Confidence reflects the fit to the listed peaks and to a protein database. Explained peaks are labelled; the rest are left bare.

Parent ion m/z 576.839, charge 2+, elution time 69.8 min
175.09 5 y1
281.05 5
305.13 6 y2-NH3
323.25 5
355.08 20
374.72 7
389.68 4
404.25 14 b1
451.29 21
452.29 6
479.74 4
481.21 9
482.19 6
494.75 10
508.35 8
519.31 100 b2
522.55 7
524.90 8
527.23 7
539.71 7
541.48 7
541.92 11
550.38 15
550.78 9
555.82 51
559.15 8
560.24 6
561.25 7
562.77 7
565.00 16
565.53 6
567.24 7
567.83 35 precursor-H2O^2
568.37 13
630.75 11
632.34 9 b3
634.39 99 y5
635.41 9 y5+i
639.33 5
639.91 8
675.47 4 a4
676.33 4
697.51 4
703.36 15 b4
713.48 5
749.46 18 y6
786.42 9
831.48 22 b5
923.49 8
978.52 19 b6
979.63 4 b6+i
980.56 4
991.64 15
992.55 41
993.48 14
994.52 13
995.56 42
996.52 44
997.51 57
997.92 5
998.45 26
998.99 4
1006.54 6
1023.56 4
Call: (+304.21)-VDLAQFR (very strong, 99%)
Elemental formula: C46[13C]7H86N12[15N]2O14 | Calculated mass: 1151.6623 Da | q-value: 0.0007 | Taxon: Streptomyces formicae | Precursor neutral mass: 1151.663 Da | Stretches of unproven order: none

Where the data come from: Organism of origin: Streptomyces formicae. Sample conditions: material: whole-cell biomass; medium: SFM agar; time: 5 days growth. Protease for the digest: trypsin. For these measurements the instrument was Orbitrap Eclipse and fragmentation was done by CID. Fragment m/z values are accurate only to about 0.5.